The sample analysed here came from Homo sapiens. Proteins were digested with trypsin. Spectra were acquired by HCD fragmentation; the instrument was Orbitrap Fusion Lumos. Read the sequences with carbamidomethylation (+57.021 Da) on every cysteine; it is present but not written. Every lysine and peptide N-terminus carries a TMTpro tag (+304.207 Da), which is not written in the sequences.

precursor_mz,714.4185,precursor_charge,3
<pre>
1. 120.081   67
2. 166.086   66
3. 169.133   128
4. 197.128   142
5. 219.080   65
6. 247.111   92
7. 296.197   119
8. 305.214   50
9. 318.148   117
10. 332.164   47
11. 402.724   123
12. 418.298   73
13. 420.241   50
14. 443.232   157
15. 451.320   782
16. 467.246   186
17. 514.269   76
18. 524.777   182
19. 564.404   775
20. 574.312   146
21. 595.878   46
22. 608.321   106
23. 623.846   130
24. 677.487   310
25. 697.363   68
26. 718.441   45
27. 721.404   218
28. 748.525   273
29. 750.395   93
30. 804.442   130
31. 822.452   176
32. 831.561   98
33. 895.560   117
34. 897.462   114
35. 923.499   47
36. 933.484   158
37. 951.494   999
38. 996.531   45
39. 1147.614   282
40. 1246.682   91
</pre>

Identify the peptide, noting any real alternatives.
DSTLTEPVVM[Oxidation]ALLK - firm

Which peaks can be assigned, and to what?
169.13 is int PV-CO; 197.13 is int PV; 219.08 is int M[Oxidation]A; 247.11 is int VM[Oxidation]; 296.20 is int PVV; 305.21 is whole tag; 318.15 is int VM[Oxidation]A; 332.16 is int M[Oxidation]AL; 420.24 is b1; 443.23 is int PVVM[Oxidation]; 451.32 is y1; 514.27 is int PVVM[Oxidation]A; 564.40 is y2; 595.88 is y8^2; 608.32 is b3; 677.49 is y3; 721.40 is b4; 748.53 is y4; 804.44 is b5-H2O; 822.45 is b5; 831.56 is y5-CH4SO; 895.56 is y5; 923.50 is a6; 933.48 is b6-H2O; 951.49 is b6; 1147.61 is b8; 1246.68 is b9